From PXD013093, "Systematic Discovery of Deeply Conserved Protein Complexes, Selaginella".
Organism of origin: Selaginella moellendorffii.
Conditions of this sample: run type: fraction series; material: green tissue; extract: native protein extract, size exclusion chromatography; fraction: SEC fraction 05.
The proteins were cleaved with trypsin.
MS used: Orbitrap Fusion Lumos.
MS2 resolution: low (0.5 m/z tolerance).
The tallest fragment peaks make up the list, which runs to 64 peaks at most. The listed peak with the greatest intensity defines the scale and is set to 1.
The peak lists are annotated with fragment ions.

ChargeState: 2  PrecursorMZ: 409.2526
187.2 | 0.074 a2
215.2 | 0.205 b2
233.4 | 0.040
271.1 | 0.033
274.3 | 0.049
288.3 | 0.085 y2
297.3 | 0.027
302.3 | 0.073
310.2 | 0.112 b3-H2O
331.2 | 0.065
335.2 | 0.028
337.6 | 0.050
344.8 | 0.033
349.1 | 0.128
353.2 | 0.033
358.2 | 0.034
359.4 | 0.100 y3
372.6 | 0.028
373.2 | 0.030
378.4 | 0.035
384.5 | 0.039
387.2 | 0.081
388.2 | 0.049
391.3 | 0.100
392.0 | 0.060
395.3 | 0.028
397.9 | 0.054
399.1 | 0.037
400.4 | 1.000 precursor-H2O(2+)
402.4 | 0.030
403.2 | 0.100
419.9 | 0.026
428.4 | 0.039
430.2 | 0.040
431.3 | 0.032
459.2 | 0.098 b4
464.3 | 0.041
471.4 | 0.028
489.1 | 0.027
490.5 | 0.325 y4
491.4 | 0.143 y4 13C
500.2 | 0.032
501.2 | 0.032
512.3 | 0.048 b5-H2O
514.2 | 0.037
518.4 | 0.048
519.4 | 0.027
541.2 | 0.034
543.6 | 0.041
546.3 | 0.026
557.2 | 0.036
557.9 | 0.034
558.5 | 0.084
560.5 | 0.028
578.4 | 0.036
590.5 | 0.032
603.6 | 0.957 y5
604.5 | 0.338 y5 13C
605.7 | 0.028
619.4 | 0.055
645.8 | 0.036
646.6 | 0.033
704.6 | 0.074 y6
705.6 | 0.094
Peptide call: LTLMALR 98%
Modifications: none; Formula: C36H68N10O9S; Mass error: +1.8 ppm; Matched intensity: 61%; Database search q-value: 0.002; Measured neutral mass: 816.491 Da